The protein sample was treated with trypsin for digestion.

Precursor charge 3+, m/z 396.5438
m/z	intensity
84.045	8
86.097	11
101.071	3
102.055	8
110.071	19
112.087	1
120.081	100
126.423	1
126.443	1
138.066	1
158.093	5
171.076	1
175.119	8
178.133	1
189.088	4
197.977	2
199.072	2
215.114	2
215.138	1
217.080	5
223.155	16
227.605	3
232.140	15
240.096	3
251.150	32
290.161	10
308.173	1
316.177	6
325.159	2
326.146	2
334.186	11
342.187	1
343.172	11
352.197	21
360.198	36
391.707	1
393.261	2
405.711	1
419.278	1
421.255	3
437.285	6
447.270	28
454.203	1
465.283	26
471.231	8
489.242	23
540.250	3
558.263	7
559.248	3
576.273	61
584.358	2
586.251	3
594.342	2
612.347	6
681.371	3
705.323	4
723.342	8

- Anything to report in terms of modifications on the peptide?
  No, nothing to report.

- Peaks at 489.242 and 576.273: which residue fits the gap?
  Observed 87.031, residue mass 87.032, matched to serine (S).

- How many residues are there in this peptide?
  The peptide has 10 residues.

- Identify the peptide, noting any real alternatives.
  HITIFSEQGR
P(correct): 99%

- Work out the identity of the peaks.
  175.119 y1, 232.140 y2, 360.198 y3, 489.242 y4, 576.273 y5, 723.342 y6, 251.150 b2, 352.197 b3, 465.283 b4, 612.347 b5, 158.093 y1-NH3, 215.114 y2-NH3, 342.187 y3-H2O, 343.172 y3-NH3, 471.231 y4-H2O, 558.263 y5-H2O, 559.248 y5-NH3, 334.186 b3-H2O, 447.270 b4-H2O, 594.342 b5-H2O, 681.371 b6-H2O, 405.711 b7-H2O++, 223.155 a2, 437.285 a4, 584.358 a5, 189.088 int(SE-CO), 199.072 int(SE-H2O), 215.138 int(IT), 217.080 int(SE), 84.045 Imm-E-H2O, 86.097 Imm-L/I, 101.071 Imm-Q, 102.055 Imm-E, 110.071 Imm-H, 112.087 Imm-R-NH3, 120.081 Imm-F

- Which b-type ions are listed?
  b2, b3, b4 and b5.

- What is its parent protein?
  Proteasome alpha-type subunits domain-containing protein (SMACR_05500, A0A8S9A1W0), residues 10 to 19.

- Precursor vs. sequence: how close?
  Using the theoretical m/z of 396.5438, one obtains an error of +0.1 ppm.